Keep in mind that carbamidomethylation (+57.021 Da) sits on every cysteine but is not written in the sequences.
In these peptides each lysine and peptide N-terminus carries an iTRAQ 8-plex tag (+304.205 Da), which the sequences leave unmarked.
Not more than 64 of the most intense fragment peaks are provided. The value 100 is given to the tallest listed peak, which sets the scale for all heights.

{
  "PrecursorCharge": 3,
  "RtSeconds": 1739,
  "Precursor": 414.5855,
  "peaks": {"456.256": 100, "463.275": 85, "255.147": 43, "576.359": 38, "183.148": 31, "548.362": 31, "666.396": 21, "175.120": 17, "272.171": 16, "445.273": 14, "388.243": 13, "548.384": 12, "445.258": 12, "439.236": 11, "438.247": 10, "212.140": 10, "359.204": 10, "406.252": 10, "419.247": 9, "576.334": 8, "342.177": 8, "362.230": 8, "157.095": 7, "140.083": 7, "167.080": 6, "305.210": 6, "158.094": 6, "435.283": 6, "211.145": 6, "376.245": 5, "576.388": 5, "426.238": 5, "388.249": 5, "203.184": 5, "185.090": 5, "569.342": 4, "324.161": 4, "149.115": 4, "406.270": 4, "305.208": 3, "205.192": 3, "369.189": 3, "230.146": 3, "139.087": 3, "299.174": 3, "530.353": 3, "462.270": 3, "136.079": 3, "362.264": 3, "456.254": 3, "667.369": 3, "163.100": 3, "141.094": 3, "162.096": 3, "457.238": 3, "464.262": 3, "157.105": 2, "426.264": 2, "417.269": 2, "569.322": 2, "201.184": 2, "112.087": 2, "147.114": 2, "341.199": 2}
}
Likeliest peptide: TGLPIPSPR
How sure: 99%
Competing matches: none
Formula: C49[13C]7H96N15[15N]O15
Theoretical neutral mass: 1240.7446 Da
Matched intensity: 69%
Bond coverage: 7 of 8
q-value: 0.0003
From protein: Sorbin and SH3 domain containing 2 (SORBS2, A0ABI7X4B2)
Location: 568-576
Precursor neutral mass: 1240.735 Da
Explained peaks:
imm. R-NH3 112.09
y1-NH3 158.09
y1 175.12
internal LP-CO 183.15
internal LP 211.15
y2-NH3 255.15
y2 272.17
tag ion 305.21
y3-H2O 341.20
y3-NH3 342.18
y3 359.20
a2 435.28
y4-H2O 438.25
y4-NH3 439.24
b2-H2O 445.27
y4 456.26
b2 463.28
a3 548.36
y5 569.34
b3 576.36
y6 666.40

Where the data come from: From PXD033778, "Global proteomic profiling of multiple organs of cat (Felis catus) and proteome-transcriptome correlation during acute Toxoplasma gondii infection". The material is from Felis catus. The sample: time: 7 days post-infection. Digestion of the proteins employed trypsin. Acquisition instrument: TripleTOF 5600.